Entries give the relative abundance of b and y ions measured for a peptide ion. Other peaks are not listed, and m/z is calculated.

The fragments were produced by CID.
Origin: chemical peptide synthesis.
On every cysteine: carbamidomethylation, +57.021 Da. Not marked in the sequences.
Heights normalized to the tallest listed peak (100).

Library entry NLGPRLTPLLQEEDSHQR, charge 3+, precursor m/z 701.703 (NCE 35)
BEGIN PEAKS
220.622=3.6 "y3²⁺"
228.134=7.1 "b2"
264.138=6.7 "y4²⁺"
285.156=11.6 "b3"
303.178=17.7 "y2"
321.651=6.1 "y5²⁺"
326.200=9.2 "b6²⁺"
382.208=2.3 "b4"
386.173=5.8 "y6²⁺"
425.251=13.0 "b8²⁺"
440.236=17.1 "y3"
450.694=14.3 "y7²⁺"
481.793=21.1 "b9²⁺"
514.723=18.9 "y8²⁺"
527.268=42.4 "y4"
538.310=42.0 "b5"
538.335=42.0 "b10²⁺"
571.265=47.5 "y9²⁺"
602.364=25.6 "b11²⁺"
642.295=64.6 "y5"
651.394=20.1 "b6"
666.885=53.6 "b12²⁺"
676.334=40.3 "y11²⁺"
726.857=9.7 "y12²⁺"
731.407=23.3 "b13²⁺"
752.441=63.4 "b7"
771.338=72.3 "y6"
783.400=12.0 "y13²⁺"
832.436=12.1 "b15²⁺"
849.494=12.6 "b8"
861.450=6.0 "y14²⁺"
900.381=95.4 "y7"
909.977=22.8 "y15²⁺"
938.487=76.8 "y16²⁺"
962.578=100.0 "b9"
964.995=30.7 "b17²⁺"
1028.439=45.6 "y8"
1075.662=68.3 "b10"
1141.523=13.4 "y9"
1203.721=15.0 "b11"
1254.607=2.7 "y10"
1332.763=4.2 "b12"
1351.660=1.5 "y11"
1461.806=1.7 "b13"
1576.833=2.1 "b14"
END PEAKS

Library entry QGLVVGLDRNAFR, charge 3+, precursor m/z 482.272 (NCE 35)
BEGIN PEAKS
175.119=0.8 "y1"
186.087=1.4 "b2"
254.137=1.8 "y4²⁺"
299.171=4.0 "b3"
322.187=1.5 "y2"
332.188=5.2 "y5²⁺"
389.701=8.8 "y6²⁺"
393.224=0.9 "y3"
398.240=1.9 "b4"
446.243=4.5 "y7²⁺"
469.775=0.8 "b9²⁺"
474.754=100.0 "y8²⁺"
497.308=0.5 "b5"
507.267=2.1 "y4"
524.288=65.6 "y9²⁺"
562.315=0.6 "b11²⁺"
573.823=26.1 "y10²⁺"
630.365=13.6 "y11²⁺"
635.849=0.3 "b12²⁺"
658.875=5.8 "y12²⁺"
663.369=0.2 "y5"
667.414=1.0 "b7"
778.395=0.1 "y6"
782.441=0.3 "b8"
END PEAKS

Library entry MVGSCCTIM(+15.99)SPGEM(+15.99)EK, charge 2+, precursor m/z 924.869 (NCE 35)
BEGIN PEAKS
276.155=1.0 "y2"
375.170=1.5 "b4"
423.191=12.9 "y3"
470.691=1.7 "y8²⁺"
527.233=2.3 "y9²⁺"
535.200=7.7 "b5"
552.233=7.0 "y4"
609.255=7.1 "y5"
695.231=6.8 "b6"
706.308=100.0 "y6"
737.788=9.4 "y12²⁺"
793.340=96.9 "y7"
796.279=15.9 "b7"
809.814=72.4 "y14²⁺"
859.349=16.5 "y15²⁺"
909.363=16.4 "b8"
940.375=66.2 "y8"
1053.459=25.3 "y9"
1056.398=27.7 "b9"
1143.430=33.5 "b10"
1154.507=19.7 "y10"
1240.483=0.4 "b11"
1297.504=2.5 "b12"
1314.537=18.0 "y11"
1426.547=9.7 "b13"
1474.568=5.9 "y12"
1561.600=1.5 "y13"
1573.582=2.8 "b14"
1618.622=6.9 "y14"
1702.625=7.5 "b15"
END PEAKS

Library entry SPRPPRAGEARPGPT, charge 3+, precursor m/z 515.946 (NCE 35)
BEGIN PEAKS
171.100=0.9 "b3²⁺"
185.092=3.0 "b2"
217.118=11.0 "y2"
264.150=1.1 "y5²⁺"
268.153=0.8 "b5²⁺"
274.140=2.9 "y3"
341.193=7.2 "b3"
346.204=21.9 "b6²⁺"
364.190=2.5 "y7²⁺"
371.193=12.3 "y4"
392.701=7.9 "y8²⁺"
410.233=5.4 "b8²⁺"
428.220=6.7 "y9²⁺"
438.246=6.6 "b4"
474.754=18.2 "b9²⁺"
506.270=73.6 "y10²⁺"
510.273=23.9 "b10²⁺"
527.294=2.3 "y5"
535.299=1.0 "b5"
554.797=3.3 "y11²⁺"
588.323=16.8 "b11²⁺"
598.331=25.9 "y6"
603.323=100.0 "y12²⁺"
665.360=7.9 "b13²⁺"
681.373=1.9 "y13²⁺"
691.400=2.1 "b6"
713.887=22.7 "b14²⁺"
727.373=3.1 "y7"
762.437=0.5 "b7"
784.395=10.3 "y8"
819.458=0.9 "b8"
855.432=12.5 "y9"
1019.538=0.7 "b10"
1108.586=0.1 "y11"
END PEAKS

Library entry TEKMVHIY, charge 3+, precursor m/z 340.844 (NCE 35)
BEGIN PEAKS
180.100=0.8 "b3²⁺"
182.081=81.9 "y1"
231.098=40.9 "b2"
245.620=3.3 "b4²⁺"
266.150=4.0 "y4²⁺"
295.154=37.1 "b5²⁺"
295.165=37.1 "y2"
331.670=84.9 "y5²⁺"
359.193=5.7 "b3"
363.684=66.1 "b6²⁺"
395.718=64.3 "y6²⁺"
420.226=87.3 "b7²⁺"
432.224=15.6 "y3"
460.239=100.0 "y7²⁺"
490.233=2.1 "b4"
531.293=21.9 "y4"
589.301=1.4 "b5"
662.333=7.8 "y5"
726.360=7.6 "b6"
END PEAKS

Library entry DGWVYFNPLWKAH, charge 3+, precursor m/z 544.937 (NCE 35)
BEGIN PEAKS
156.077=7.6 "y1"
173.056=1.0 "b2"
178.108=0.1 "y3²⁺"
227.114=2.0 "y2"
271.148=0.7 "y4²⁺"
355.209=2.3 "y3"
359.135=23.2 "b3"
376.216=3.4 "y6²⁺"
433.238=6.5 "y7²⁺"
458.203=21.4 "b4"
506.772=24.9 "y8²⁺"
541.288=0.1 "y4"
588.303=100.0 "y9²⁺"
621.267=7.0 "b5"
637.838=77.7 "y10²⁺"
654.372=1.7 "y5"
703.848=2.3 "b11²⁺"
730.877=16.7 "y11²⁺"
739.367=6.3 "b12²⁺"
751.425=6.3 "y6"
759.388=5.1 "y12²⁺"
768.335=1.1 "b6"
865.468=1.5 "y7"
882.378=1.7 "b7"
979.431=0.2 "b8"
1012.536=0.3 "y8"
1092.515=0.1 "b9"
1278.594=0.1 "b10"
END PEAKS

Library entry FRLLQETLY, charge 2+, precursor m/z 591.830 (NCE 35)
BEGIN PEAKS
182.081=11.2 "y1"
295.165=11.4 "y2"
304.177=3.9 "b2"
394.227=0.5 "b6²⁺"
396.213=3.5 "y3"
417.261=1.2 "b3"
444.751=20.1 "b7²⁺"
501.293=100.0 "b8²⁺"
518.295=0.5 "y8²⁺"
525.255=8.4 "y4"
530.345=9.5 "b4"
653.314=5.8 "y5"
658.404=13.0 "b5"
766.398=0.5 "y6"
787.446=12.3 "b6"
879.482=3.1 "y7"
888.494=28.3 "b7"
1001.578=61.6 "b8"
1035.583=0.1 "y8"
END PEAKS

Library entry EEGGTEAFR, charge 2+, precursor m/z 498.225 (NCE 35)
BEGIN PEAKS
175.119=30.5 "y1"
259.092=12.6 "b2"
261.637=0.2 "y4²⁺"
312.161=0.3 "y5²⁺"
316.114=0.6 "b3"
322.187=92.3 "y2"
340.672=0.6 "y6²⁺"
369.182=11.8 "y7²⁺"
373.135=1.4 "b4"
393.224=100.0 "y3"
474.183=2.8 "b5"
522.267=80.4 "y4"
603.226=2.3 "b6"
623.315=28.2 "y5"
674.263=2.0 "b7"
680.336=10.2 "y6"
737.358=53.9 "y7"
821.331=2.1 "b8"
866.400=0.8 "y8"
END PEAKS

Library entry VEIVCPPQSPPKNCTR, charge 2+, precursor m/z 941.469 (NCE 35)
BEGIN PEAKS
276.167=0.8 "y2"
342.202=2.0 "b3"
436.197=1.9 "y3"
441.271=3.3 "b4"
480.240=1.5 "y8²⁺"
544.269=1.2 "y9²⁺"
550.240=2.8 "y4"
592.796=5.7 "y10²⁺"
601.301=2.2 "b5"
641.322=31.4 "y11²⁺"
678.335=1.6 "y5"
698.354=3.4 "b6"
721.337=14.6 "y12²⁺"
770.872=7.1 "y13²⁺"
775.388=3.1 "y6"
795.407=6.8 "b7"
827.414=15.6 "y14²⁺"
854.413=4.8 "b15²⁺"
872.441=25.9 "y7"
891.935=4.6 "y15²⁺"
923.466=100.0 "b8"
959.473=9.3 "y8"
1010.498=3.8 "b9"
1087.531=1.0 "y9"
1107.550=0.8 "b10"
1184.584=4.6 "y10"
1281.637=45.0 "y11"
1332.698=1.3 "b12"
1441.667=7.3 "y12"
1446.741=0.7 "b13"
1540.736=2.1 "y13"
1606.772=0.7 "b14"
END PEAKS

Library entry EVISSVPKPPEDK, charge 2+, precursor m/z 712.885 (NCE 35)
BEGIN PEAKS
229.118=4.0 "b2"
262.140=4.2 "y2"
342.202=3.4 "b3"
357.195=0.2 "y6²⁺"
391.182=0.3 "y3"
405.721=1.4 "y7²⁺"
429.234=3.1 "b4"
455.256=0.6 "y8²⁺"
469.271=0.3 "b9²⁺"
488.235=2.9 "y4"
516.266=2.0 "b5"
542.288=6.9 "y10²⁺"
582.319=0.9 "b11²⁺"
585.288=28.0 "y5"
598.830=23.4 "y11²⁺"
615.335=5.8 "b6"
648.364=3.9 "y12²⁺"
810.436=100.0 "y7"
840.483=1.2 "b8"
909.504=10.7 "y8"
937.535=2.0 "b9"
996.536=10.3 "y9"
1034.588=0.1 "b10"
1083.568=17.7 "y10"
1163.631=10.2 "b11"
1196.652=4.5 "y11"
1278.658=3.7 "b12"
1295.721=0.8 "y12"
END PEAKS